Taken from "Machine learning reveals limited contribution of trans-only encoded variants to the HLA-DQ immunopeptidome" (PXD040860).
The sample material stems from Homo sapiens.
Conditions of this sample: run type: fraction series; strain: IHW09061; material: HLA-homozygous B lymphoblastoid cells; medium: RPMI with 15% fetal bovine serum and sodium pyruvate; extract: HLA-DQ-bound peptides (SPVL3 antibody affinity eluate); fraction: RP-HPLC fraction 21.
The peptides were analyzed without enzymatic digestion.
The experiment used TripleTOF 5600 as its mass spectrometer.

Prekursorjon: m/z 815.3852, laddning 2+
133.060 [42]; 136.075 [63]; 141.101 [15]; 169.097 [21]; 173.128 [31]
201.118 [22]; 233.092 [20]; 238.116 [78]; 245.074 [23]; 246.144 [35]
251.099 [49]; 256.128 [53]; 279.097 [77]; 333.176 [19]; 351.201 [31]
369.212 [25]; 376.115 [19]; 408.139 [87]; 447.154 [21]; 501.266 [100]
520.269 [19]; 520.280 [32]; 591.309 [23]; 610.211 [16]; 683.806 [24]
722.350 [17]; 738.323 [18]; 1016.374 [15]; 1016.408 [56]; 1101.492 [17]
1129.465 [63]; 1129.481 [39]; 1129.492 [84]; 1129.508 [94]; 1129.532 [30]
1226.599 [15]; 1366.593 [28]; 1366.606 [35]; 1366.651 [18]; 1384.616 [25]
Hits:
#1 YDEMAKYDLPASIN (99%)
Modifications: none; Chemical formula: C72H108N16O25S; Share of listed intensity explained: 69%; Cleavages seen: 9 of 13; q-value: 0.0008; Source protein: Lysosomal acid lipase/cholesteryl ester hydrolase (LIPA, P38571); Species: Homo sapiens; Residues the ladder does not order: Y1-D2, M4-A5, Y7-D8, P10-A11
Annotation: y1 at 133.060, immonium Y at 136.075, internal-PA-CO at 141.101, internal-PA at 169.097, internal-PAS-H2O at 238.116, internal-DE at 245.074, y2 at 246.144, a2 at 251.099, internal-PAS at 256.128, b2 at 279.097, y3 at 333.176, internal-LPAS at 369.212, internal-DEM at 376.115, b3 at 408.139, internal-DEMA at 447.154, y5 at 501.266, internal-KYDL at 520.280, b5 at 610.211, b12-H2O++ at 683.806, b6 at 738.323, b8 at 1016.408, a9 at 1101.492, b9 at 1129.492, b12-H2O at 1366.593, b12 at 1384.616